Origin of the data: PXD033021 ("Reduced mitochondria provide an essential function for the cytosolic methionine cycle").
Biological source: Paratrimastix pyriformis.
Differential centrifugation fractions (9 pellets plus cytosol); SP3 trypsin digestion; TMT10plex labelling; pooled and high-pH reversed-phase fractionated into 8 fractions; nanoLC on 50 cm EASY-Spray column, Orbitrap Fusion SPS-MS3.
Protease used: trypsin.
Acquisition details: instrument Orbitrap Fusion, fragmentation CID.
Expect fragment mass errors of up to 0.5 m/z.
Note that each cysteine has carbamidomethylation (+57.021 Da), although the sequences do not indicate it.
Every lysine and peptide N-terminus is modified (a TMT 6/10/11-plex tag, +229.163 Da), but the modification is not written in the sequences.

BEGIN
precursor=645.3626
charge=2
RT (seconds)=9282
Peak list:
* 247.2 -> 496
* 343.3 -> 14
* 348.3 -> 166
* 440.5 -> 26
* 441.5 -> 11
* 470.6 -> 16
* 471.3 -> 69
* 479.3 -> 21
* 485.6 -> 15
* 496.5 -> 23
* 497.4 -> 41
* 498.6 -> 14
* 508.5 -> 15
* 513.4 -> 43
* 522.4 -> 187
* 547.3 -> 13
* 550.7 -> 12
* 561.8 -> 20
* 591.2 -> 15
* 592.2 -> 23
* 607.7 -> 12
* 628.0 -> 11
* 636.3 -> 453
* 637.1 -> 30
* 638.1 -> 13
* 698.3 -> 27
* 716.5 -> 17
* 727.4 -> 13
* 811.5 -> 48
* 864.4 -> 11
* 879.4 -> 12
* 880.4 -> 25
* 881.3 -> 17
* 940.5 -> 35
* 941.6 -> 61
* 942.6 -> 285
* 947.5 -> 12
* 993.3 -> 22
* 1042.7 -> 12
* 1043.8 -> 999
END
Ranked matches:
#1 LGLGQLMTPM: 99%
Modifications: only the fixed ones | Share of listed intensity explained: 76% | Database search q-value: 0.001 | Residues whose order the peaks leave open: L1-L3, G4-Q5, P9-M10
Ions assigned: {"247.2": "y2", "348.3": "y3", "479.3": "y4", "592.2": "y5", "513.4": "b3", "698.3": "b5", "811.5": "b6", "942.6": "b7", "1043.8": "b8", "636.3": "precursor-H2O 2+"}